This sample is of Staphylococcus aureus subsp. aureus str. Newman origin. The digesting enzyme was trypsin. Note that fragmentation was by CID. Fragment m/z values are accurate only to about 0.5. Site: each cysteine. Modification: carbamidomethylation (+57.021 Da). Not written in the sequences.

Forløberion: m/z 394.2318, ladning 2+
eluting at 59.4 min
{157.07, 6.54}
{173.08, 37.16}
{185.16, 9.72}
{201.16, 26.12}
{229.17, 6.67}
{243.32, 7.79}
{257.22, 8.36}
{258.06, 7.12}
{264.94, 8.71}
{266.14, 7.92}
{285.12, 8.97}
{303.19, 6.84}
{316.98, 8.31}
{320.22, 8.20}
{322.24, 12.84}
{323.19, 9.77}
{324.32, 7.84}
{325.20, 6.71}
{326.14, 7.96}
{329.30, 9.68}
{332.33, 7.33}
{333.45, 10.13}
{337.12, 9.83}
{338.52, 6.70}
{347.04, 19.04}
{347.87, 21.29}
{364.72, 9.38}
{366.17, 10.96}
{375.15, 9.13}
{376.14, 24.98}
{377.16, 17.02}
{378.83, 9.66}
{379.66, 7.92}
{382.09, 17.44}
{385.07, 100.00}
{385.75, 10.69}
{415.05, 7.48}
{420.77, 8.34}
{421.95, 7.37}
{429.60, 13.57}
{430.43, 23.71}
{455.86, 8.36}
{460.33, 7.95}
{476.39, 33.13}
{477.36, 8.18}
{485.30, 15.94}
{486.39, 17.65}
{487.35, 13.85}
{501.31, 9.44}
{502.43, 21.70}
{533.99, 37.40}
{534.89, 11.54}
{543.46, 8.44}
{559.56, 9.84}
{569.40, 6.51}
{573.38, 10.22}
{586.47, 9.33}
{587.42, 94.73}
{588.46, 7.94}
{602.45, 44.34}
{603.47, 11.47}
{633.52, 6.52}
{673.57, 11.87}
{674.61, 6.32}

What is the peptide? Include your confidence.
ISTTSIR(+10), probability 98%

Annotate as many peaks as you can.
{"y1": 185.16, "y4": 486.39, "y5": 587.42, "b2": 201.16, "y5-H2O": 569.40, "a2": 173.08, "p-H2O++": 385.07, "y5 13C": 588.46}

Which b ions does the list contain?
b2.